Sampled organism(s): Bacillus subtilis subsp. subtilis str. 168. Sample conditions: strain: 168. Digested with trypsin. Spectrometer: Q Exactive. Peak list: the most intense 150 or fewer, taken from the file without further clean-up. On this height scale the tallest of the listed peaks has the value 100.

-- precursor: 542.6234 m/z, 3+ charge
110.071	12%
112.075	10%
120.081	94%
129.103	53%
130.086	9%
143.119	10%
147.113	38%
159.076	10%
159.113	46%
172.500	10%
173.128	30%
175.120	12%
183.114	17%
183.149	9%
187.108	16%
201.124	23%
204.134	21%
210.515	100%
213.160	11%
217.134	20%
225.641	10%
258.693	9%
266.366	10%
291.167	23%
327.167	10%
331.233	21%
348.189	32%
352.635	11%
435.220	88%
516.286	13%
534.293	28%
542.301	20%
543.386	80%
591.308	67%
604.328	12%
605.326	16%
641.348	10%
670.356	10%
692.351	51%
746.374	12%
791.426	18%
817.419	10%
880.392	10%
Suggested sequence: FPLGTFTAVTGVSGSGK
Certainty: 99%
Could also be: none in contention
Monoisotopic mass: 1624.8461 Da; Matched intensity: 60%; Backbone bonds with an ion: 10 of 16; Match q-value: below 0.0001; From protein: UvrABC system protein A (uvrA, O34863); Position in protein: 629-645; Protein's organism: Bacillus subtilis; Residues the ladder does not order: F1-T5, F6-A8
Annotated peaks:
- imm. F, 120.081
- y1-H2O, 129.103
- y1-NH3, 130.086
- y1, 147.113
- int GT, 159.076
- int VT-CO, 173.128
- int VT-H2O, 183.114
- y2-NH3, 187.108
- int VT, 201.124
- y2, 204.134
- a2, 217.134
- y3, 291.167
- y4, 348.189
- y5, 435.220
- b5, 516.286
- y6, 534.293
- y7, 591.308
- y8, 692.351
- b7-H2O, 746.374
- y9, 791.426
- b8-H2O, 817.419